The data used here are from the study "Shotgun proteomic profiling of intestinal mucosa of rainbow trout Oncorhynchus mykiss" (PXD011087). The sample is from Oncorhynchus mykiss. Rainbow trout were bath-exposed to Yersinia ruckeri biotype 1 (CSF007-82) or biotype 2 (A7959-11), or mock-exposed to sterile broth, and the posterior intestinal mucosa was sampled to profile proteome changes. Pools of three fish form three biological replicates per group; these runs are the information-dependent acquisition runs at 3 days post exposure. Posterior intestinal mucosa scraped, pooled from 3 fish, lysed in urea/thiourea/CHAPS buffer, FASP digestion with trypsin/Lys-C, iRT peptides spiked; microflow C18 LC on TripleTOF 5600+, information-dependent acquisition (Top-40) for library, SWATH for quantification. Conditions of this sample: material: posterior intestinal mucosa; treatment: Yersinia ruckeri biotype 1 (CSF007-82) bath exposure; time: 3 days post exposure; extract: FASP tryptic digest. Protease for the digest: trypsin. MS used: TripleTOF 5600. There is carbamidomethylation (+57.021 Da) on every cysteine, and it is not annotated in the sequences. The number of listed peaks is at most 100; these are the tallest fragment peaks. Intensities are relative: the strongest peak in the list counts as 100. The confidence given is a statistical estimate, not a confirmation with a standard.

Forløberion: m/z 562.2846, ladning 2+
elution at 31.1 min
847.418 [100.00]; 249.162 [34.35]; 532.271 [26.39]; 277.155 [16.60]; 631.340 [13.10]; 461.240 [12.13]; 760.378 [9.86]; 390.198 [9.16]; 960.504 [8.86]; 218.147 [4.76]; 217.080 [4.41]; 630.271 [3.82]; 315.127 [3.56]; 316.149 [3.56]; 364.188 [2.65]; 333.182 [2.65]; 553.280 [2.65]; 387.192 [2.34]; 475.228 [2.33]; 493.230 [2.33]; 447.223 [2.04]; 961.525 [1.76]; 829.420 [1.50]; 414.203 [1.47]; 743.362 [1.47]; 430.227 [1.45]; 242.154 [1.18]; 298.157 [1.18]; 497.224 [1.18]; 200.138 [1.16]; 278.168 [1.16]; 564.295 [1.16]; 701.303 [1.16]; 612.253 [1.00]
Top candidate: YLSEVAAGDAK
Confidence in the match: 0.99
Also possible: none found
Calculated monoisotopic mass: 1122.5557 Da | Mass error: -0.9 ppm | Intensity explained: 91% | Measured neutral mass: 1122.555 Da
What each peak is: 218.15: y2, 333.18: y3, 390.20: y4, 461.24: y5, 532.27: y6, 631.34: y7, 760.38: y8, 847.42: y9, 960.50: y10, 277.16: b2, 364.19: b3, 493.23: b4, 200.14: y2-H2O, 316.15: y3-NH3, 743.36: y8-NH3, 829.42: y9-H2O, 475.23: b4-H2O, 249.16: a2, 553.28: p-H2O^2, 217.08: SE internal